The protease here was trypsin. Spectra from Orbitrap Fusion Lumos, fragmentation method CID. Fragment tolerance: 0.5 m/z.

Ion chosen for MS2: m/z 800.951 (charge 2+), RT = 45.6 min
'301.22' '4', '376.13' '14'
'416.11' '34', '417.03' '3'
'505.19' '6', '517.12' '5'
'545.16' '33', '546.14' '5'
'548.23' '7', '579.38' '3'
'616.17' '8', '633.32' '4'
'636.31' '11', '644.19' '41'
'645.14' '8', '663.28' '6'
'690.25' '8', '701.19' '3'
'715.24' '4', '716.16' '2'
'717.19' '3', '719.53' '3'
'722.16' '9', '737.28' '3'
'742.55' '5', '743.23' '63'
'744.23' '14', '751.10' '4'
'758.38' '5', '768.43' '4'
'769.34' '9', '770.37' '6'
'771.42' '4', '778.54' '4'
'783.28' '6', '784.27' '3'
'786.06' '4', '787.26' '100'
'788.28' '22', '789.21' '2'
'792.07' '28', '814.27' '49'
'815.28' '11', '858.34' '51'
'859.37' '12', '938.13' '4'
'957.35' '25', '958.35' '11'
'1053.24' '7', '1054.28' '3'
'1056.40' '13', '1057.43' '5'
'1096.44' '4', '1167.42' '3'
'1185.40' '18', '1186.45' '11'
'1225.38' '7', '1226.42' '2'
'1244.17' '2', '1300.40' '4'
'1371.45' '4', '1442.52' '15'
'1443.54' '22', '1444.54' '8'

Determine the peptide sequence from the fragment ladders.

Precursor: m/z 800.951; charge: 2+; neutral mass: 1599.887 Da.

Take water plus a proton (19.018) as the start and read the y series from the C-terminus:
y1 376.13: +357.11 = K(+229.16)
y2 505.19: +129.06 = E
y3 633.32: +128.13 = Q
y4 690.25: +56.93 = G
y5 787.26: +97.01 = P
y6 858.34: +71.08 = A
y7 957.35: +99.01 = V
y8 1056.40: +99.05 = V
y9 1185.40: +129.00 = E
Going from the last y ion to the whole peptide (MH+): 415.49 = a gap consistent with W, or A + D, or E + G, or S + V, after taking off the terminal +229.16

b series read N-terminus first; origin at a proton (1.007):
b(n) 416.11: +415.10 = a gap consistent with W, or A + D, or E + G, or S + V, after taking off the terminal +229.16
b(n) 545.16: +129.05 = E
b(n) 644.19: +99.03 = V
b(n) 743.23: +99.04 = V
b(n) 814.27: +71.04 = A
b(n) 1096.44: +282.17 = a gap, left open
b(n) 1225.38: +128.94 = E
Last b ion to whole peptide (MH+, less water): 357.50 = K(+229.16)

Sequence with mass gaps: [gap 415.10]EVVAPGQEK(+229.16).

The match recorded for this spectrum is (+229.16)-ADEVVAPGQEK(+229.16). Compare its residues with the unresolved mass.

- (+229.16)-AD: calculated 415.227, observed 415.10
Calculated mass 1599.887 Da; observed 1599.887 Da.

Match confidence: 0.99
Annotation: 787.26 = y5, 743.23 = b5, 858.34 = y6, 814.27 = b6, 644.19 = b4, 416.11 = b2, 545.16 = b3, 792.07 = parent-18(2+), 957.35 = y7, 788.28 = y5 M+1, 1185.40 = y9, 744.23 = b5 M+1, 376.13 = y1, 1056.40 = y8, 859.37 = y6 M+1, 815.28 = b6 M+1, 958.35 = y7 M+1, 1186.45 = y9 M+1, 769.34 = y5-18, 645.14 = b4 M+1, 616.17 = a4 or y3-17, 690.25 = y4, 1225.38 = b10, 505.19 = y2, 1057.43 = y8 M+1, 517.12 = a3, 546.14 = b3 M+1, 1096.44 = b9, 633.32 = y3, 715.24 = a5, 417.03 = b2 M+1, 1167.42 = y9-18, 1226.42 = b10 M+1